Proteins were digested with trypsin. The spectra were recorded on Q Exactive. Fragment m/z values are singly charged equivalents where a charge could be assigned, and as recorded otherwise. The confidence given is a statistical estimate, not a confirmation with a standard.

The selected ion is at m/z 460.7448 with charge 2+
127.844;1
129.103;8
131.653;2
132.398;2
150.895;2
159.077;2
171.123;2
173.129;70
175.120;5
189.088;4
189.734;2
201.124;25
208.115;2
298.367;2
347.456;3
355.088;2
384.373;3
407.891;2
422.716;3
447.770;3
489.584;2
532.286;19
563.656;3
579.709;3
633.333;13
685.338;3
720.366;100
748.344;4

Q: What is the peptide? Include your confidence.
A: SLSTGSVNR (prob. 90%)

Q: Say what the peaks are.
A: [(175.120, "y(1)"), (532.286, "y(5)"), (633.333, "y(6)"), (720.366, "y(7)"), (201.124, "b(2)"), (173.129, "a(2)"), (159.077, "int. TG"), (189.088, "int. ST")]

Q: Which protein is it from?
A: Spatacsin carboxy-terminus protein (At4g39420, F4JW20), residues 1521 to 1529 (shared; other genes: 4).

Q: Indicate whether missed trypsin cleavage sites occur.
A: Missed sites: 0.

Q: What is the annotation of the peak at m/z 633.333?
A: m/z 633.333 is labelled y(6), which refers to the last 6 residues (TGSVNR), charge 1+.